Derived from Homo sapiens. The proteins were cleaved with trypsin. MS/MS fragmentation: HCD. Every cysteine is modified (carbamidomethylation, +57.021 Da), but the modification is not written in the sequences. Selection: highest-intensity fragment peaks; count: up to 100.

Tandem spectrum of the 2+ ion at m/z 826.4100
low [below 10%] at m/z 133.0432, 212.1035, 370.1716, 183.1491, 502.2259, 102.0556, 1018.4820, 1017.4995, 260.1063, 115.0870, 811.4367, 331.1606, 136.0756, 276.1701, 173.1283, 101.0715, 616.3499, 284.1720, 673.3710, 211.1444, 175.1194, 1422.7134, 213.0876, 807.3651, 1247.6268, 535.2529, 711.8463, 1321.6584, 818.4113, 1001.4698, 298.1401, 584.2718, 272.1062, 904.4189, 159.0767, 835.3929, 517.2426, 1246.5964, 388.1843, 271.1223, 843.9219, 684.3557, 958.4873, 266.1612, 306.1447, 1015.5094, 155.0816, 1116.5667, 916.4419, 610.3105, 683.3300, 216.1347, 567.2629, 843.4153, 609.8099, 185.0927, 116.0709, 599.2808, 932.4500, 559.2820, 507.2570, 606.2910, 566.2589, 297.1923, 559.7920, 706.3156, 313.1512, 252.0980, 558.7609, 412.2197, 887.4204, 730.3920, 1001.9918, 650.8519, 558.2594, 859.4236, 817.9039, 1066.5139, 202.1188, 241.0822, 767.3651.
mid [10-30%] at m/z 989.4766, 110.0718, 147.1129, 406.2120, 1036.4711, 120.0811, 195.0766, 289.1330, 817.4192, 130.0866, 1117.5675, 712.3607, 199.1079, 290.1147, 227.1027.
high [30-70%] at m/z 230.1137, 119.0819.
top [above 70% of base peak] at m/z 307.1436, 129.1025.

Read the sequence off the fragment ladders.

With a charge of 2+, the precursor at m/z 826.4100 amounts to 1650.805 Da as a neutral molecule.

The y ladder begins at 19.018 (water plus a proton) and is read from the C-terminus:
y1 147.1129: +128.0951 = K
y2 307.1436: +160.0307 = C(+57.02)
y3 406.2120: +99.0684 = V
y5 616.3499: +210.1379 = tentatively L/I + P, order unknown
y6 673.3710: +57.0211 = G
y7 730.3920: +57.0210 = G
y8 817.4192: +87.0272 = S
y9 932.4500: +115.0308 = D
y10 989.4766: +57.0266 = G
y11 1117.5675: +128.0909 = K
y13 1321.6584: +204.0909 = tentatively F + G, order unknown
y14 1422.7134: +101.0550 = T
Between the last y ion and the whole peptide (MH+): 229.10 = tentatively Q + T, order unknown

Here is the b series, read from the N-terminus and starting from a proton (1.007):
b2 230.1137: +229.1064 = tentatively Q + T, order unknown
b3 331.1606: +101.0469 = T
b4 388.1843: +57.0237 = G
b5 535.2529: +147.0686 = F
b 835.3929: +300.1400 = tentatively H + Y, or N + W, order unknown
b 1036.4711: +201.0782 = tentatively N + S, order unknown
b 1246.5964: +210.1253 = tentatively L/I + P, order unknown
Gap from the last b ion to MH+ - H2O: 387.21 = unidentified residues

That gives <gap 229.1064>TGFKGDSGG<gap 210.1253>VCK; these steps do not settle the rest.

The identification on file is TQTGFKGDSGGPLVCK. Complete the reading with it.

TQ weighs 229.106, for the gap of 229.1064.
PL weighs 210.137, for the gap of 210.1253.
Whole peptide: calculated 1650.804 Da, measured 1650.805.

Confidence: near certain
Labelled peaks: y1 = 147.1129, y2 = 307.1436, y3 = 406.2120, y5 = 616.3499, y6 = 673.3710, y7 = 730.3920, y8 = 817.4192, y9 = 932.4500, y10 = 989.4766, y11 = 1117.5675, y11^2 = 559.2820, y13 = 1321.6584, y14 = 1422.7134, b2 = 230.1137, b3 = 331.1606, b4 = 388.1843, b5 = 535.2529, b8 = 835.3929, b11 = 1036.4711, b12^2 = 567.2629, b13 = 1246.5964, y1-H2O = 129.1025, y1-NH3 = 130.0866, y2-H2O = 289.1330, y2-NH3 = 290.1147, y15-NH3^2 = 767.3651, b2-H2O = 212.1035, b2-NH3 = 213.0876, b3-H2O = 313.1512, b4-H2O = 370.1716, b5-H2O = 517.2426, b9-H2O = 904.4189, b12-H2O^2 = 558.2594, a2 = 202.1188, a5 = 507.2570, parent-NH3^2 = 817.9039, GP internal = 155.0816, TG internal = 159.0767, PL-CO internal = 183.1491, PL internal = 211.1444, VC internal = 260.1063, FK internal = 276.1701, TGF internal = 306.1447, Imm-Q = 101.0715, Imm-F = 120.0811, Imm-C(cam) = 133.0432, b12-H2O^2+i = 558.7609, parent-NH3^2+i = 818.4113